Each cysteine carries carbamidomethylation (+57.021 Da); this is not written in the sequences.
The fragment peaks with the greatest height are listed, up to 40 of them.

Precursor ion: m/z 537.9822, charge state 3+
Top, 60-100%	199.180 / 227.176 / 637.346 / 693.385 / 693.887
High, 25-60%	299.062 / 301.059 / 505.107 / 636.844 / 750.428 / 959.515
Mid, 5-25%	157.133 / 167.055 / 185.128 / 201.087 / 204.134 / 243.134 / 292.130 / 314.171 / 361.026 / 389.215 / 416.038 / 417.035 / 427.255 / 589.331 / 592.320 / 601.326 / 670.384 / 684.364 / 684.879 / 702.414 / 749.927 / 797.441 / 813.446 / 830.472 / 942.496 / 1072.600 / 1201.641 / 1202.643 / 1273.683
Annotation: nothing assigned
Suggested sequence: no confident match

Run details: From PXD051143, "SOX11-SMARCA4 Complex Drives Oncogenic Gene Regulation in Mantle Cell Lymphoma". The analysed material came from Homo sapiens. Conditions of this sample: strain: JVM2; material: nuclear protein extract; genotype: BioID2 only (control); treatment: doxycycline 0.1 ug/mL and biotin 50 uM; time: 24 h; extract: streptavidin pull-down of biotinylated proteins. The proteins had been digested by trypsin. Spectra were recorded on Orbitrap Fusion Lumos using HCD fragmentation.